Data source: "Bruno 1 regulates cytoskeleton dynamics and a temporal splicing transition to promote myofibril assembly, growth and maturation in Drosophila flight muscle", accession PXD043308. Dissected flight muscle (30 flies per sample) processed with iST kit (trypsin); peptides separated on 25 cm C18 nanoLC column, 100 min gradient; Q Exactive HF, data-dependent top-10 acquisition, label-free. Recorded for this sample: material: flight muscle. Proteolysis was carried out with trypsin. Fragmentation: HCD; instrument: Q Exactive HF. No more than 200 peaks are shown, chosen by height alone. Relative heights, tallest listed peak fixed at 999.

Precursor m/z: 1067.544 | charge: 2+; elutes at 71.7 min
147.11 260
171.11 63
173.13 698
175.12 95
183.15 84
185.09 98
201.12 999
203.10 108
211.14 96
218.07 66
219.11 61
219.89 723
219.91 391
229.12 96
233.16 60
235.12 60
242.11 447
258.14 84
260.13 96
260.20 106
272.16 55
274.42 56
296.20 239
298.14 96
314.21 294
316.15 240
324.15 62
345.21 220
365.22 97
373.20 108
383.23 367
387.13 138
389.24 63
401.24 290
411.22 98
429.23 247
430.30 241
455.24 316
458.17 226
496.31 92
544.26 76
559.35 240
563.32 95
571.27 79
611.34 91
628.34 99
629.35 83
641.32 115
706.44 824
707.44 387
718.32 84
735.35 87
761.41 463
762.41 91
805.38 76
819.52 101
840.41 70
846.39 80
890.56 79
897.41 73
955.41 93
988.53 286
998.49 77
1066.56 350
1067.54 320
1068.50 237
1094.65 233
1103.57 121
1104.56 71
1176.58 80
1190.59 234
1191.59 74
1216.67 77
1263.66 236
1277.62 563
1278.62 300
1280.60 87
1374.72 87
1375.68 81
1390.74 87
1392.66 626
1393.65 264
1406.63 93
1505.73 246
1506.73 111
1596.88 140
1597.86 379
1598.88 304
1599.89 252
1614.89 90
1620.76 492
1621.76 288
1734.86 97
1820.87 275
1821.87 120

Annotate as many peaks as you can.
147.11 (y1+), 171.11 (internal GL), 173.13 (a2+), 201.12 (b2+), 229.12 (internal LD), 260.20 (y2+), 296.20 (b3-H2O+), 298.14 (internal SLD-H2O), 314.21 (b3+), 316.15 (internal SLD), 383.23 (b4-H2O+), 401.24 (b4+), 429.23 (internal ISLD), 430.30 (y4+), 496.31 (b5-H2O+), 559.35 (y5+), 611.34 (b6-H2O+), 629.35 (b6+), 761.41 (y7+), 762.41 (y7+ isotope), 988.53 (y9+), 1067.54 (prec++), 1103.57 (y10+), 1190.59 (y11+), 1191.59 (y11+ isotope), 1277.62 (y12+), 1278.62 (y12+ isotope), 1392.66 (y13+), 1505.73 (y14+), 1506.73 (y14+ isotope), 1620.76 (y15+), 1621.76 (y15+ isotope), 1820.87 (y17+), 1821.87 (y17+ isotope)

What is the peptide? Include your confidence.
SLISLDLDSSDNISDEGLLK
Conf.: 0.99

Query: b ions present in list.
b2, b3, b4 and b6.

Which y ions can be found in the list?
y1, y2, y4, y5, y7, y9, y10, y11, y12, y13, y14, y15 and y17.